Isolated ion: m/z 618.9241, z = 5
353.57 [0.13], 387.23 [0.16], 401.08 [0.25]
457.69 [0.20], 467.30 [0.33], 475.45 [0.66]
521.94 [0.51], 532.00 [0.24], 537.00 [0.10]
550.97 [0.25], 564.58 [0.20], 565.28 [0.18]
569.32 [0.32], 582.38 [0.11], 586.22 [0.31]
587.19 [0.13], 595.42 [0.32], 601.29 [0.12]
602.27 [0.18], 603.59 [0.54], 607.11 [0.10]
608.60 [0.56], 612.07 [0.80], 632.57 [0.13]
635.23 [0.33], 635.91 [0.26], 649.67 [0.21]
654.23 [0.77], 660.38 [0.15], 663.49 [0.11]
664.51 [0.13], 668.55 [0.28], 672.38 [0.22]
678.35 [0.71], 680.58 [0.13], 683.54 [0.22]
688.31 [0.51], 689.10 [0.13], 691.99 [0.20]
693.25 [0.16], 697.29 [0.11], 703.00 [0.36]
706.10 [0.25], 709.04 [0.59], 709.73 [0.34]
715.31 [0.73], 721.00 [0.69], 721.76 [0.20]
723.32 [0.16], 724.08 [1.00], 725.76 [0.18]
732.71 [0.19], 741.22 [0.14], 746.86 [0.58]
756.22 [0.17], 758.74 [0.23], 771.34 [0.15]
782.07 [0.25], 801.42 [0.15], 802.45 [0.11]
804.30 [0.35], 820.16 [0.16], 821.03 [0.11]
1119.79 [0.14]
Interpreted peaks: 467.30 (y(3) +YER); 595.42 (y(4) +K); 723.32 (y(5) +Q); 475.45 (y(7)^2 +LL); 668.55 (y(10)^2 +EQE); 782.07 (y(12)^2 +VQ); 564.58 (y(13)^3 +K); 602.27 (y(14)^3 +L); 635.23 (y(15)^3 +V); 678.35 (y(16)^3 +E); 721.00 (y(17)^3 +Q); 758.74 (y(18)^3 +L); 804.30 (y(19)^3 +H); 586.22 (b(16)^3); 801.42 (b(8)-NH3); 691.99 (b(13)-H2O^2)
Candidate peptides:
#1 QAAAHSDHLQEVLKVQEQELLQKYER (99%)
Precursor mass error: -1.7 ppm | Precursor neutral mass: 3089.584 Da

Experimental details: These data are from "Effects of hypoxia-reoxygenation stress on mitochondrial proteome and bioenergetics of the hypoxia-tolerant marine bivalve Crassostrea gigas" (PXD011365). The sample originates from Magallana gigas. Recorded for this sample: material: gill mitochondria. Enzyme used for proteolysis: trypsin. The fragments were produced by CID. Low-resolution MS/MS; allow 0.5 m/z on fragment masses.